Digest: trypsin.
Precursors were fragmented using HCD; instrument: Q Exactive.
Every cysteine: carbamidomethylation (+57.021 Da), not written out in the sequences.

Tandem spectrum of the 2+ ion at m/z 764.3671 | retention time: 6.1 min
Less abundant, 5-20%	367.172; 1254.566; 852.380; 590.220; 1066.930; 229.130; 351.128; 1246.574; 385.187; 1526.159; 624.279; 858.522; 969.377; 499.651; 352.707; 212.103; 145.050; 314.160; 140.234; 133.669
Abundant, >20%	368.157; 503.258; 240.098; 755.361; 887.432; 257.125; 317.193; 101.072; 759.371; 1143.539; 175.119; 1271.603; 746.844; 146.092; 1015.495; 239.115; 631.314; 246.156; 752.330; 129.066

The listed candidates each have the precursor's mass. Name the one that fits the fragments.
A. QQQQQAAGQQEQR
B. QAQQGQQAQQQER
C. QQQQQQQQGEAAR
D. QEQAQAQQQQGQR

It is C, QQQQQQQQGEAAR.

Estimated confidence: 0.99
Labelled peaks: [(368.16, "b3-NH3"), (503.26, "y5"), (240.10, "b2-NH3"), (755.36, "parent-H2O++"), (887.43, "y8"), (257.13, "b2"), (317.19, "y3"), (101.07, "a1"), (759.37, "y7"), (1143.54, "y10"), (175.12, "y1"), (1271.60, "y11"), (1015.50, "y9"), (239.12, "b2-H2O"), (631.31, "y6"), (246.16, "y2"), (752.33, "b6-NH3"), (367.17, "b3-H2O"), (1254.57, "y11-NH3"), (229.13, "a2"), (385.19, "b3"), (624.28, "b5-NH3")]